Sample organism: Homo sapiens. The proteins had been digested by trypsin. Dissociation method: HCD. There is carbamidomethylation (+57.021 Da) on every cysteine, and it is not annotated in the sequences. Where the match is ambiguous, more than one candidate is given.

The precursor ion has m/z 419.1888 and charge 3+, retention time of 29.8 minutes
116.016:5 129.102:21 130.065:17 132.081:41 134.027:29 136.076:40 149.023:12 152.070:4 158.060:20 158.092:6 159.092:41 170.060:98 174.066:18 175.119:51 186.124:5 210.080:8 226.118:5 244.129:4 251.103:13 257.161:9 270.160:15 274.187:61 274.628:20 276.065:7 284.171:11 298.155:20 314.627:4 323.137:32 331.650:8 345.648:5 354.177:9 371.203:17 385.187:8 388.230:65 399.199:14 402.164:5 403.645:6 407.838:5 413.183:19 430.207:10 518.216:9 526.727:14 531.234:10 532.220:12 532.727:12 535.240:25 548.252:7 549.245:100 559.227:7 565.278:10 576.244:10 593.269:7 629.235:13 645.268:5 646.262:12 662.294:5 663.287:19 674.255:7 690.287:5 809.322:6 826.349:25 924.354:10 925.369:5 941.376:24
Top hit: WKDYNCN[Deamidated]VR
How sure: almost certain, 98%
Lower-ranked matches: none close
Chemical formula: C54H78N16O17S | Calculated monoisotopic mass: 1254.5452 Da | Error: -0.5 ppm | Backbone bonds with an ion: 7 of 8 | Source protein: Regenerating islet-derived protein 3-alpha (REG3A, Q06141) | Residues: 158-166 | Species: Homo sapiens | Precursor neutral mass: 1254.545 Da | Stretches of unproven order: C6-N7
Peak assignments: 175.119 is y1 | 274.187 is y2 | 549.245 is y4 | 663.287 is y5 | 826.349 is y6 | 941.376 is y7 | 535.240 is y8²⁺ | 158.092 is b2²⁺ | 430.207 is b3 | 593.269 is b4 | 257.161 is y2-NH3 | 371.203 is y3-H2O | 531.234 is y4-H2O | 532.220 is y4-NH3 | 646.262 is y5-NH3 | 809.322 is y6-NH3 | 924.354 is y7-NH3 | 526.727 is y8-NH3²⁺ | 298.155 is b2-NH3 | 576.244 is b4-NH3 | 690.287 is b5-NH3 | 345.648 is b5-NH3²⁺ | 565.278 is a4 | 413.183 is precursor-H2O³⁺ | 244.129 is int(KD) | 276.065 is int(CN[Deamidated]) | 136.076 is imm Y | 159.092 is imm W